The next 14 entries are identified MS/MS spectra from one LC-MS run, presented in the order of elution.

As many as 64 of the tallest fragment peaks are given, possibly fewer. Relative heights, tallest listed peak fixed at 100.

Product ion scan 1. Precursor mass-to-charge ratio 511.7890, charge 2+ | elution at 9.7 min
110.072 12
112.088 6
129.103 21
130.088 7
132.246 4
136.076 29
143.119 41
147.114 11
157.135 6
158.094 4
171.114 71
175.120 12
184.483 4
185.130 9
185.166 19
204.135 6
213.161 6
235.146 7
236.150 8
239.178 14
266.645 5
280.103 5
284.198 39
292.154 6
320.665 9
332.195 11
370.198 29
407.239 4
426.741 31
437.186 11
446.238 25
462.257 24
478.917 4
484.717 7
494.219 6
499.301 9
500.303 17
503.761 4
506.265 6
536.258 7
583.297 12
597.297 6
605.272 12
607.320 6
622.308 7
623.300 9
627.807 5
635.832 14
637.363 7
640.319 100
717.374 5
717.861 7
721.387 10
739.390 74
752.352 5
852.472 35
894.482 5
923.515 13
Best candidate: VALVGHNGAGK
Chance of being right: 90%
Peak annotations:
640.319	y(7)
739.390	y(8)
171.114	b(2)
143.119	a(2)
284.198	b(3)
852.472	y(9)
426.741	y(9)++
370.198	y(8)++
446.238	y(5)
462.257	y(10)++
129.103	y(1)-H2O
185.166	internal-LV-CO
923.515	y(10)
583.297	y(6)
110.072	Imm-H
332.195	y(4)
147.114	y(1)
185.130	internal-AL
320.665	y(7)++
130.088	y(1)-NH3
292.154	y(6)++
204.135	y(2)
213.161	internal-LV
157.135	internal-AL-CO
407.239	internal-LVGH

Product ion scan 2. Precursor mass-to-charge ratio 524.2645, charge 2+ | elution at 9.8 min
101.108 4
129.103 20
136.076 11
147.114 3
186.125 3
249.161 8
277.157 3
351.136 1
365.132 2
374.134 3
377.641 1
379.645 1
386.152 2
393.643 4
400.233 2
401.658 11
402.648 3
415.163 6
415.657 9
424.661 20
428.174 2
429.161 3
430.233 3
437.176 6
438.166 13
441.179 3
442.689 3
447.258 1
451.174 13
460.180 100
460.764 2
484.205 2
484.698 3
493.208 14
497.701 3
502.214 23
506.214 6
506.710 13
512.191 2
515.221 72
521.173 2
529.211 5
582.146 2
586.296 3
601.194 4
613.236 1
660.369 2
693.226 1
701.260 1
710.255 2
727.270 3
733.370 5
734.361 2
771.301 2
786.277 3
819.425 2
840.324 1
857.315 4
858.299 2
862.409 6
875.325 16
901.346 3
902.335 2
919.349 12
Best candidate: GKEFADQPR
Chance of being right: 90%
Peak annotations:
862.409	y(7)
733.370	y(6)
101.108	Imm-K
186.125	b(2)
586.296	y(5)
400.233	y(3)

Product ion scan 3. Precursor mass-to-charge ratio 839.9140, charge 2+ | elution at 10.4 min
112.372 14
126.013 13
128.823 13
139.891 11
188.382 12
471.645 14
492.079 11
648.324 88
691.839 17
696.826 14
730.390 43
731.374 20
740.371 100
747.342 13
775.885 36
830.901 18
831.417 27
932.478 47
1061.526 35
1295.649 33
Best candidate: AGAPSPHETTPSGQSVR
Chance of being right: 99%
Peak annotations:
740.371	y(14)++
648.324	y(12)++
932.478	y(9)
730.390	y(7)
775.885	y(15)++
1061.526	y(10)
1295.649	y(12)
831.417	y(8)
830.901	prec-H2O++
691.839	y(13)++
747.342	b(8)

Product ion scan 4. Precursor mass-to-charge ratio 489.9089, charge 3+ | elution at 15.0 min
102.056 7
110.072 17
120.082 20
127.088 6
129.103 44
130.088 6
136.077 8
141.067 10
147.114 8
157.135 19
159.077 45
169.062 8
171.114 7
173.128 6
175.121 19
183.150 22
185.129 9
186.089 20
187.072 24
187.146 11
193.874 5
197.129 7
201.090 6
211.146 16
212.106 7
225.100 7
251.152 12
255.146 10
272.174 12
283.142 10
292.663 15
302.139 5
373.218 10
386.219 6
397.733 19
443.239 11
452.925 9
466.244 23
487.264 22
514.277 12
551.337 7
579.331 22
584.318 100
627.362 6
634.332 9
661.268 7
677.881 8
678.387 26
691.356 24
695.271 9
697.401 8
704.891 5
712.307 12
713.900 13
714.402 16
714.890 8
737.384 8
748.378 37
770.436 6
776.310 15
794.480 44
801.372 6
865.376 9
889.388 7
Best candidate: HLSGALLDSDM(ox)HR
Chance of being right: 90%
Peak annotations:
466.244	b(5)
579.331	b(6)
175.121	y(1)
110.072	Imm-H
776.310	y(6)
712.307	y(6)-CH4SO
251.152	b(2)
661.268	y(5)
889.388	y(7)
551.337	a(6)

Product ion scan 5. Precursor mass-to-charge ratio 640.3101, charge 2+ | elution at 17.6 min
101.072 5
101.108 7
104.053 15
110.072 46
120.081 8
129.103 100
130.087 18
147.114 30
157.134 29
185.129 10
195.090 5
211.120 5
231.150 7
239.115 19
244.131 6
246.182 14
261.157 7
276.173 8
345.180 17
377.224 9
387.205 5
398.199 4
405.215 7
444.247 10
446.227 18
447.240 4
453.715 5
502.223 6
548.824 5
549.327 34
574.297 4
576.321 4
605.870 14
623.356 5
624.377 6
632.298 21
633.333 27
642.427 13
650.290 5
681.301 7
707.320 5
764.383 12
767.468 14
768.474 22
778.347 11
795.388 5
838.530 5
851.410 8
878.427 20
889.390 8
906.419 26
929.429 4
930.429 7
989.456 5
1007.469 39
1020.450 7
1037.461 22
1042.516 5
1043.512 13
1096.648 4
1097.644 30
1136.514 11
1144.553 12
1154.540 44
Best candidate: HTLGYFDNANK
Chance of being right: 90%
Peak annotations:
129.103	y(1)-H2O
110.072	Imm-H
147.114	y(1)
239.115	b(2)
446.227	y(4)
130.087	y(1)-NH3
120.081	Imm-F
261.157	y(2)
930.429	b(8)-H2O
101.108	Imm-K
244.131	y(2)-NH3
211.120	a(2)

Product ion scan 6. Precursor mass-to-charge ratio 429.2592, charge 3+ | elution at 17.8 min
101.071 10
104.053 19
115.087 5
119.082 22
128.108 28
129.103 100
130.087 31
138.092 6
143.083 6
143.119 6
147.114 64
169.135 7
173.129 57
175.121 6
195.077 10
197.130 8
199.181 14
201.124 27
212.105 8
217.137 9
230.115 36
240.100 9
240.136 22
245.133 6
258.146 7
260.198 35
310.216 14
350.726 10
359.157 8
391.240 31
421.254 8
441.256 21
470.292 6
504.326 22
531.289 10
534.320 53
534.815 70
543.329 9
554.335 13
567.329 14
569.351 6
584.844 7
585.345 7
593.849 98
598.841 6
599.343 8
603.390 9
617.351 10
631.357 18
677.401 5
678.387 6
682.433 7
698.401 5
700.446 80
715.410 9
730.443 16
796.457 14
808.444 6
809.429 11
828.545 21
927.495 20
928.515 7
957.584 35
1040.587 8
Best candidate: VTQEKPVIMIK
Chance of being right: 99%
Peak annotations:
129.103	y(1)-H2O
593.849	y(10)++
700.446	y(6)
534.815	y(9)-NH3++
147.114	y(1)
173.129	a(2)
534.320	y(9)-H2O++
230.115	internal-TQ
260.198	y(2)
957.584	y(8)
130.087	y(1)-NH3
391.240	y(3)
201.124	b(2)
240.136	internal-EK-H2O
504.326	y(4)
828.545	y(7)
441.256	internal-PVIM
104.053	Imm-M
310.216	internal-PVI
101.071	Imm-Q
350.726	y(6)++
543.329	y(9)++
217.137	internal-IM-CO
603.390	y(5)
197.130	internal-PV
359.157	internal-TQE
212.105	internal-TQ-H2O
585.345	y(10)-H2O++ iso1
169.135	internal-PV-CO
584.844	y(10)-H2O++
258.146	internal-EK
245.133	internal-IM
470.292	y(8)-H2O++

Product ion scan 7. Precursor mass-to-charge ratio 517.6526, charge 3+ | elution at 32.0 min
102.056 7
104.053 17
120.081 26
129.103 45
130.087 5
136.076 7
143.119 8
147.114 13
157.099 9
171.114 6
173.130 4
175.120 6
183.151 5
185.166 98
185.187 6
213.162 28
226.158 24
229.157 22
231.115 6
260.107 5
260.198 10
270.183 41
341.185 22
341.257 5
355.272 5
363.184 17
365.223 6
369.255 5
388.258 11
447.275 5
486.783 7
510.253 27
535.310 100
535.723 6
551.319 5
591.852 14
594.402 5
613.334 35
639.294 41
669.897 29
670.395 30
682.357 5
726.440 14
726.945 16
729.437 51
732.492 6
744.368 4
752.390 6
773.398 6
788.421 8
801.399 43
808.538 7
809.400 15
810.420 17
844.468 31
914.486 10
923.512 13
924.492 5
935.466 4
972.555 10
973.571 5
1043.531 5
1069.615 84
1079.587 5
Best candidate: VLGVIPKDPLMGAIK
Chance of being right: 99%
Peak annotations:
535.310	y(10)++
185.166	a(2)
1069.615	y(10)
729.437	y(7)
129.103	y(1)-H2O
270.183	b(3)
844.468	y(8)
670.395	y(13)++ iso1
669.897	y(13)++
213.162	b(2)
226.158	internal-PK
341.185	internal-PKD
104.053	Imm-M
726.945	y(14)++ iso1
726.440	y(14)++
591.852	y(11)++
147.114	y(1)
388.258	y(4)
260.198	y(2)
972.555	y(9)
157.099	internal-GV
143.119	internal-LG-CO
486.783	y(9)++
365.223	y(7)++
171.114	internal-LG
551.319	internal-PKDPL
369.255	b(4)
130.087	y(1)-NH3
341.257	a(4)
260.107	internal-MGA
Probably mixed in: RVLEDMGLEFGMR [z=3] - y(1) 175.120, y(3) 363.184, y(4) 510.253, b(5) 613.334, y(5) 639.294, b(7) 801.399, y(7) 809.400, b(8) 914.486, b(9) 1043.531

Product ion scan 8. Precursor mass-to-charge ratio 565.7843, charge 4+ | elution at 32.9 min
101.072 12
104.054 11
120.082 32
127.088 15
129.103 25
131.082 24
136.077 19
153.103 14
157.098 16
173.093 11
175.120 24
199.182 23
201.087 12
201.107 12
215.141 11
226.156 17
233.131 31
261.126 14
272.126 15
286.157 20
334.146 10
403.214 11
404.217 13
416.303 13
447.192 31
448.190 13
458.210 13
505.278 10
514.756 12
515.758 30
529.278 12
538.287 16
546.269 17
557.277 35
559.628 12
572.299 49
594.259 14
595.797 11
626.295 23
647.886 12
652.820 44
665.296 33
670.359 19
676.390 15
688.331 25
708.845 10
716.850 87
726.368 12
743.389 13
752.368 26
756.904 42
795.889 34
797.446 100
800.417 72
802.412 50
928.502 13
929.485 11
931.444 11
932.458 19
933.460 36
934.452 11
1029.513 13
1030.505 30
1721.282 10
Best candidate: VWAEALSAGANDFMPKPYHR
Chance of being right: 99%
Peak annotations:
797.446	y(6)
716.850	y(12)++
572.299	y(4)
652.820	y(10)++
557.277	b(5)
795.889	y(14)++
120.082	Imm-F
752.368	y(13)++
688.331	y(11)++
175.120	y(1)
286.157	b(2)
136.077	Imm-Y
670.359	b(6)
538.287	y(8)++
272.126	internal-AEA
448.190	internal-ANDF
458.210	internal-WAEA
529.278	a(5)
595.797	y(9)++
104.054	Imm-M

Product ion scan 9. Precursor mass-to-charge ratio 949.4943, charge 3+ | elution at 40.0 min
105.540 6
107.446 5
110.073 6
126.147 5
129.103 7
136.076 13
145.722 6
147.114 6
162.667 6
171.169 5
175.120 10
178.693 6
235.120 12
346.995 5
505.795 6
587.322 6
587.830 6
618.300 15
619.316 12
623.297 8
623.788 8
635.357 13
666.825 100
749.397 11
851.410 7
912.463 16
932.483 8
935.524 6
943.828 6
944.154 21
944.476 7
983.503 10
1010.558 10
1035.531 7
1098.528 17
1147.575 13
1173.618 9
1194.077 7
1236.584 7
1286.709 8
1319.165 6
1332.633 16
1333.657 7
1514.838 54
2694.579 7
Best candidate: LGLVRDDLQYILDPHDAYNPSYLR
Chance of being right: 90%
Peak annotations:
666.825	y(11)++
1514.838	b(13)
1098.528	y(9)
1332.633	y(11)
912.463	y(7)
618.300	y(10)++
635.357	y(5)
136.076	Imm-Y
235.120	internal-PH
749.397	y(6)
983.503	y(8)
1010.558	b(9)
175.120	y(1)
1173.618	b(10)
932.483	b(16)++
1286.709	b(11)
587.830	b(10)++ iso1
943.828	prec-NH3+++
587.322	b(10)++
505.795	b(9)++
110.073	Imm-H

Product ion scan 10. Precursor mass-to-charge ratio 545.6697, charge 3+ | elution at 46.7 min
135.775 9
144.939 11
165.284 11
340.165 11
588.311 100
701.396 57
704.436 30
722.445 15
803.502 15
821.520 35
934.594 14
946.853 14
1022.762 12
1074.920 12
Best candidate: LPLSPLTVLIGANAAGK
Chance of being right: 90%
Peak annotations:
588.311	y(7)
701.396	y(8)
821.520	b(8)
704.436	b(7)-H2O
722.445	b(7)
803.502	b(8)-H2O
934.594	b(9)

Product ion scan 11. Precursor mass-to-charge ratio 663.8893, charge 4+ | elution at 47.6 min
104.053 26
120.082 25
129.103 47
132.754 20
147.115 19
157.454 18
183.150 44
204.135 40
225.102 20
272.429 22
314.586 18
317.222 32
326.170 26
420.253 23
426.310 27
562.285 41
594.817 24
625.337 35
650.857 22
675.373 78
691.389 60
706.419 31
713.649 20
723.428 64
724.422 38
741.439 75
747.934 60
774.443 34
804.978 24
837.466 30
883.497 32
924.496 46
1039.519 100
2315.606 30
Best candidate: VRPQDIASKPFAALLTGLVLSEQAK
Chance of being right: 90%
Peak annotations:
675.373	y(6)
747.934	b(14)++
691.389	b(13)++
129.103	y(1)-H2O
562.285	y(5)
774.443	y(7)
883.497	b(17)++
120.082	Imm-F
147.115	y(1)

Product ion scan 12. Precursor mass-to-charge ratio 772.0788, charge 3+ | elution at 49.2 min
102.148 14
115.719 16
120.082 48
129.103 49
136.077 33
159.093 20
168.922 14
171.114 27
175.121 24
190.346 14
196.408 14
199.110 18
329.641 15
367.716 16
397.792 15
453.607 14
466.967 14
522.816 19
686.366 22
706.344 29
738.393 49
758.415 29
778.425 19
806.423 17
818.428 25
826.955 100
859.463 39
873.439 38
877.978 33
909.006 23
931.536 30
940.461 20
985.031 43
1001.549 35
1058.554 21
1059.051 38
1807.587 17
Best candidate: TPFSQTPAIEAAVKDAEAALAGR
Chance of being right: 90%
Peak annotations:
826.955	y(17)++
738.393	y(22)+++
120.082	Imm-F
985.031	y(20)++
873.439	y(9)
1059.051	y(21)++ iso1
1001.549	y(10)
758.415	y(8)
171.114	a(2)
818.428	y(17)-NH3++
175.121	y(1)
686.366	y(14)++
1058.554	y(21)++
778.425	y(16)++
199.110	b(2)

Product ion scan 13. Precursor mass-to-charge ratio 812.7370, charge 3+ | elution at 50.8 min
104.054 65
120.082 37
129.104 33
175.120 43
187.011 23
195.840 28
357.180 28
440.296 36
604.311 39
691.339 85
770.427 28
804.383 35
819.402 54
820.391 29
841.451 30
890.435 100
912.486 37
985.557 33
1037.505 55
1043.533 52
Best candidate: ADEAAKALAAMLDQFAQSSDQVR
Chance of being right: 90%
Peak annotations:
890.435	y(8)
691.339	y(6)
104.054	Imm-M
1037.505	y(9)
819.402	y(7)
1043.533	b(11)
175.120	y(1)
604.311	y(5)
120.082	Imm-F
912.486	b(10)
841.451	b(9)
357.180	internal-LDQ

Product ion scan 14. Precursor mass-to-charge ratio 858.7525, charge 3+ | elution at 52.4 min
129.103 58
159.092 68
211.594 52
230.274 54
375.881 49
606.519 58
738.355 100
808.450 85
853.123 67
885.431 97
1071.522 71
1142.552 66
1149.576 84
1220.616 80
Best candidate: FIRPFFPEDAPDAWFSTMFPR
Chance of being right: 90%
Peak annotations:
738.355	y(6)
885.431	y(7)
808.450	b(6)
1149.576	b(9)
1220.616	b(10)
1071.522	y(8)
159.092	Imm-W
1142.552	y(9)

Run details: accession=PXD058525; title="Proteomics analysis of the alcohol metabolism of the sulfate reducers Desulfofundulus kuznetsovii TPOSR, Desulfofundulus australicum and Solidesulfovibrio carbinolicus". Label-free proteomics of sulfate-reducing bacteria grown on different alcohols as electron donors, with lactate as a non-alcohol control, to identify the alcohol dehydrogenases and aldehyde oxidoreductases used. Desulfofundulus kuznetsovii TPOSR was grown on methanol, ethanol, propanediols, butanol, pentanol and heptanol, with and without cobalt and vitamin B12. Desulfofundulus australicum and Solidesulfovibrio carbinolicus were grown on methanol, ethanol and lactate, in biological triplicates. Recorded for this sample: material: cells; genotype: wild type; treatment: electron donor: methanol; dose: 20 mM; medium: sulfate basal medium with cobalt and vitamin B12; time: mid-exponential phase. The proteins underwent trypsin digestion. Instrument and fragmentation method: Orbitrap Exploris 480, HCD.